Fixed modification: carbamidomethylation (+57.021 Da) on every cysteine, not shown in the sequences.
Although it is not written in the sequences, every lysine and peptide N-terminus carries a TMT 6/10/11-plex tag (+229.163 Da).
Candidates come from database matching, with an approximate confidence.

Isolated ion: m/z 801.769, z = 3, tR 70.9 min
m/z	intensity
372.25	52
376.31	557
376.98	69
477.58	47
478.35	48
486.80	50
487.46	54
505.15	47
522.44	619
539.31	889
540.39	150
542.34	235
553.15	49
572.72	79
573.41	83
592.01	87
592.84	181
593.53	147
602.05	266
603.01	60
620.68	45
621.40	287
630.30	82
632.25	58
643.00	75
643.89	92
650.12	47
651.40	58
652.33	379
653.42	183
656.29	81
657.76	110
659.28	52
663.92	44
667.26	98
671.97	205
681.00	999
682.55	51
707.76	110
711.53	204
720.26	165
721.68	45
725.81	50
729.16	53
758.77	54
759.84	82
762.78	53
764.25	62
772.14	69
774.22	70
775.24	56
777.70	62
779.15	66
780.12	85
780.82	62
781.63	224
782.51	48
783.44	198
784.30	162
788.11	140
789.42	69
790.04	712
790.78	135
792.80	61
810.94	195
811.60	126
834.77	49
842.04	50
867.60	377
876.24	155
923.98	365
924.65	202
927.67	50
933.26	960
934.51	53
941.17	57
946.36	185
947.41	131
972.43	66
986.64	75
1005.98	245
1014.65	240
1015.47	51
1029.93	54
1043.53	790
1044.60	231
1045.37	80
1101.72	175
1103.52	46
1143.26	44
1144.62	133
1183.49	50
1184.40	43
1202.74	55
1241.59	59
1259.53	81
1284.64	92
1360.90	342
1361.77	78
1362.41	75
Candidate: AIIESQTETGTPYMLYK
Posterior probability: 99%
Theoretical neutral mass: 2402.2809 Da
Share of listed intensity explained: 58%
Residues the ladder does not order: A1-E4, S5-T7
Peak assignments:
376.31 → y(1)
539.31 → y(2)
652.33 → y(3)
783.44 → y(4)
946.36 → y(5)
1043.53 → y(6)
522.44 → y(6)²⁺
1144.62 → y(7)
656.29 → b(4)
972.43 → b(7)
1101.72 → b(8)
1202.74 → b(9)
1259.53 → b(10)
630.30 → b(10)²⁺
1360.90 → b(11)
681.00 → b(11)²⁺
810.94 → b(13)²⁺
933.26 → b(15)²⁺
1014.65 → b(16)²⁺
542.34 → b(8)-H2O²⁺
621.40 → b(10)-H2O²⁺
671.97 → b(11)-H2O²⁺
867.60 → b(14)-H2O²⁺
923.98 → b(15)-H2O²⁺
540.39 → y(2)+i
653.42 → y(3)+i
947.41 → y(5)+i
1044.60 → y(6)+i
1361.77 → b(11)+i

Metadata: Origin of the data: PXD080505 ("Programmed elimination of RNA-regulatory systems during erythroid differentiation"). Species in the dataset: Homo sapiens and Mus musculus. Sample conditions: material: sorted blood reticulocytes; method: TMT multiplexed, SPS-MS3 with FAIMS; fraction: BPRP fraction 09. Digestion of the proteins employed trypsin. Fragmentation technique: CID. Fragment m/z values are accurate only to about 0.5.